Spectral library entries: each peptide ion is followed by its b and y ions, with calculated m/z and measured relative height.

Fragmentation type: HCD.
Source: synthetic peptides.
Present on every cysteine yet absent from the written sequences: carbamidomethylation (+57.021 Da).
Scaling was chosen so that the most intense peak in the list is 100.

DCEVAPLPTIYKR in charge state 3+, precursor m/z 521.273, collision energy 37
(175.119;12) [y1]; (276.065;22) [b2]; (303.214;2) [y2]; (340.708;2) [y5 2+]; (389.235;43) [y6 2+]; (405.107;18) [b3]; (445.777;4) [y7 2+]; (466.277;11) [y3]; (494.303;7) [y8 2+]; (504.176;8) [b4]
(529.821;5) [y9 2+]; (575.213;9) [b5]; (579.361;13) [y4]; (672.266;2) [b6]; (680.409;19) [y5]; (777.462;100) [y6]; (890.546;9) [y7]; (987.599;18) [y8]; (1058.636;4) [y9]

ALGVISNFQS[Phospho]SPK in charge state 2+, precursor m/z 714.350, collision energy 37
(147.113;29) [y1]; (185.128;60) [b2]; (242.150;100) [b3]; (244.166;18) [y2]; (341.218;23) [b4]; (498.196;11) [y4]; (773.323;9) [y6]; (887.366;7) [y7]; (974.398;32) [y8]; (1087.482;21) [y9]

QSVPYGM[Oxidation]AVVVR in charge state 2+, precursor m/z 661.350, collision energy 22
(175.119;4) [y1]; (216.098;18) [b2]; (274.187;4) [y2]; (315.166;43) [b3]; (373.256;8) [y3]; (472.324;1) [y4]; (504.271;99) [y9 2+]; (543.361;4) [y5]; (553.805;15) [y10 2+]; (690.397;2) [y6]
(747.418;12) [y7]; (910.482;5) [y8]; (1007.534;100) [y9]; (1106.603;5) [y10]; (1193.635;1) [y11]

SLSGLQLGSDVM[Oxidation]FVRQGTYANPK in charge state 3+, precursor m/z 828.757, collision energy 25
(147.113;2) [y1]; (201.123;13) [b2]; (244.166;4) [y2]; (288.155;4) [b3]; (345.177;7) [b4]; (358.208;4) [y3]; (458.261;9) [b5]; (517.773;3) [y9 2+]; (586.320;10) [b6]; (640.841;2) [y11 2+]
(699.404;12) [b7]; (714.359;3) [y12 2+]; (763.893;4) [y13 2+]; (821.406;7) [y14 2+]; (864.922;14) [y15 2+]; (893.433;100) [y16 2+]; (949.975;64) [y17 2+]; (1014.004;54) [y18 2+]; (1028.512;1) [b19 2+]; (1034.538;2) [y9]
(1070.546;8) [y19 2+]; (1099.057;13) [y20 2+]; (1142.573;23) [y21 2+]

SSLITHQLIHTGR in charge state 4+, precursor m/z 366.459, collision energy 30
(175.071;30) [b2]; (175.119;15) [y1]; (232.140;17) [y2]; (235.627;26) [y4 2+]; (292.169;4) [y5 2+]; (321.182;31) [y8 3+]; (333.188;71) [y3]; (348.711;2) [y6 2+]; (354.865;37) [y9 3+]; (392.560;13) [y10 3+]
(412.741;10) [y7 2+]; (430.254;2) [y11 3+]; (459.265;1) [y12 3+]; (470.247;100) [y4]; (481.270;91) [y8 2+]; (531.794;64) [y9 2+]; (583.331;58) [y5]; (588.336;24) [y10 2+]; (696.415;81) [y6]; (824.474;100) [y7]
(961.533;7) [y8]

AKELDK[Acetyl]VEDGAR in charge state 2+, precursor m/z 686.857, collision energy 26
(175.119;8) [y1]; (200.139;43) [b2]; (303.178;46) [y3]; (329.182;45) [b3]; (442.266;11) [b4]; (547.247;22) [y5]; (557.293;34) [b5]; (646.315;37) [y6]; (651.338;29) [y11 2+]; (727.398;21) [b6]
(816.421;72) [y7]; (826.467;11) [b7]; (931.448;52) [y8]; (1044.532;58) [y9]; (1070.536;27) [b9]; (1173.575;100) [y10]

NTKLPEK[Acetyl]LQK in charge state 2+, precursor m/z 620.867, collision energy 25
(147.113;4) [y1]; (216.098;10) [b2]; (275.171;4) [y2]; (344.193;14) [b3]; (388.255;2) [y3]; (392.732;1) [y6 2+]; (427.243;2) [b7 2+]; (457.277;45) [b4]; (483.785;1) [b8 2+]; (513.321;31) [y8 2+]
(547.814;2) [b9 2+]; (558.361;5) [y4]; (563.845;12) [y9 2+]; (683.372;2) [b6]; (687.404;1) [y5]; (784.456;100) [y6]; (853.478;3) [b7]; (897.540;41) [y7]; (966.562;4) [b8]; (1025.635;12) [y8]
(1094.620;4) [b9]

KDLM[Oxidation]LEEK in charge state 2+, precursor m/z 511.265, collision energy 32
(147.113;89) [y1]; (244.129;22) [b2]; (276.155;55) [y2]; (357.213;16) [b3]; (389.704;4) [y6 2+]; (405.198;27) [y3]; (504.249;7) [b4]; (518.282;35) [y4]; (617.333;20) [b5]; (665.317;24) [y5]
(746.375;42) [b6]; (778.401;40) [y6]; (875.418;35) [b7]; (893.428;100) [y7]